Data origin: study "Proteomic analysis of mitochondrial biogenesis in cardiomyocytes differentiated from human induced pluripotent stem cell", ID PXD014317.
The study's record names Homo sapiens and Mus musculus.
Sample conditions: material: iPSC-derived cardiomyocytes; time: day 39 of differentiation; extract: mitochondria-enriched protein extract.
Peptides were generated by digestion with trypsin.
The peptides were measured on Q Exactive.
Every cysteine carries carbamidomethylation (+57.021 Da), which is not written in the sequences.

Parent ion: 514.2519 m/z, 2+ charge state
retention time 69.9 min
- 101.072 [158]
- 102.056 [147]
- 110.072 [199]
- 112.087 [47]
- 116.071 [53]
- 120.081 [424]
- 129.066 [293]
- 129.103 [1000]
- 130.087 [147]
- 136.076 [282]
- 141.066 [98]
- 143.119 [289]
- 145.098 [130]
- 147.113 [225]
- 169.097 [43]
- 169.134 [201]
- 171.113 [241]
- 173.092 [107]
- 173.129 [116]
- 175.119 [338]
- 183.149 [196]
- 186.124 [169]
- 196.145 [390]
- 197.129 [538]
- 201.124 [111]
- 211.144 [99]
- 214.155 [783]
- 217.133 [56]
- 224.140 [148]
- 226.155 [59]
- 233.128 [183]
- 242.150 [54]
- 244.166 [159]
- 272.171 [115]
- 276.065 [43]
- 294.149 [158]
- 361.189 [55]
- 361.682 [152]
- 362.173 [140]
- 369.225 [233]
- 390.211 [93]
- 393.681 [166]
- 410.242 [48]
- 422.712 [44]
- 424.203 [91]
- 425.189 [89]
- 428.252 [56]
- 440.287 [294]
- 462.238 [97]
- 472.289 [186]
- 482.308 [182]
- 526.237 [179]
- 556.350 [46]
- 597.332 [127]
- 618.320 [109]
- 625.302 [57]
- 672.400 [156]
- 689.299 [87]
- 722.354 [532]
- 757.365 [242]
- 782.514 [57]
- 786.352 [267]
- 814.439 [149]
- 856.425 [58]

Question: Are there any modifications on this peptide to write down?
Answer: Yes. Reportable: oxidation on M7.

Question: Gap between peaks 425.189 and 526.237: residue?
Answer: That is a gap of 101.048, so it matches threonine (T) (residue mass 101.048).

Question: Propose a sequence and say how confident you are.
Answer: QIPYTMM[Oxidation]K (0.95)

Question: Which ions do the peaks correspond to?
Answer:
a1	101.072
y1-H2O	129.103
y1-NH3	130.087
imm Y	136.076
y1	147.113
a2	214.155
b2-H2O	224.140
b2	242.150
y2	294.149
y3-CH4SO	361.189
y6-CH4SO++	361.682
PYT internal	362.173
y6++	393.681
y3	425.189
y4-CH4SO	462.238
y4	526.237
y5-CH4SO	625.302
y5	689.299
y6-CH4SO	722.354
y6	786.352

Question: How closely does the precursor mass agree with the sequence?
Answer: The mass error is +1.4 ppm, as the calculated m/z is 514.2512.

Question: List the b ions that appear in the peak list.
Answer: b2.